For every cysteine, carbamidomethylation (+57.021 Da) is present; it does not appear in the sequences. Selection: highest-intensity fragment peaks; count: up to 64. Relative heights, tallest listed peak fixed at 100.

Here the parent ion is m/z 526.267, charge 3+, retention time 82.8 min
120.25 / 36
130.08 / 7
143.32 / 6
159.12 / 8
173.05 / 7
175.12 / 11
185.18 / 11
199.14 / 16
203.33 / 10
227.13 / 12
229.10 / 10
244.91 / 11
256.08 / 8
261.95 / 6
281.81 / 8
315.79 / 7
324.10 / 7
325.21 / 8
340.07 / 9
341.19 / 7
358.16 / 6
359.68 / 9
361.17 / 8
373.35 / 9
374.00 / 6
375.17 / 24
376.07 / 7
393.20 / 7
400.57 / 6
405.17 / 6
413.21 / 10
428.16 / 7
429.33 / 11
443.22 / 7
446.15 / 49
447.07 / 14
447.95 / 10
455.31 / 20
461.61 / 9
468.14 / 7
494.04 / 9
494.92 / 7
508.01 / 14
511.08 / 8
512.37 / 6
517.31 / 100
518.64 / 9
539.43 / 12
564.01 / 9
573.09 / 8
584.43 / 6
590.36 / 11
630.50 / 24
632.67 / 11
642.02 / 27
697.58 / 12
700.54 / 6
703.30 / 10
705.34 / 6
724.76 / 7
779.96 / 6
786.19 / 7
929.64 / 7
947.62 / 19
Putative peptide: FSEPELDELAASIR
Certainty: very high
Mods: none
Theoretical neutral mass: 1575.7781 Da
Share of listed intensity explained: 40%
Bond coverage: 7 of 13
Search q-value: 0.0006
Observed mass: 1575.779 Da
Residues whose order the peaks leave open: F1-E5, D7-E8, S12-I13
Assigned peaks: immonium F = 120.25 | y1 = 175.12 | y6++ = 315.79 | y3-NH3 = 358.16 | y3 = 375.17 | y3 isotope = 376.07 | y4-H2O = 428.16 | b4-H2O = 443.22 | y4 = 446.15 | y4 isotope = 447.07 | y5 = 517.31 | b5 = 590.36 | y6 = 630.50 | b6 = 703.30

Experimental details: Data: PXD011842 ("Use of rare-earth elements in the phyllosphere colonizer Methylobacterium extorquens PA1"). Taxon: Methylorubrum extorquens PA1. Sample conditions: strain: PA1; material: bacterial cells. Digestion was done with trypsin. Instrument = Orbitrap Fusion; fragmentation = HCD. MS2 resolution: low (0.5 m/z tolerance).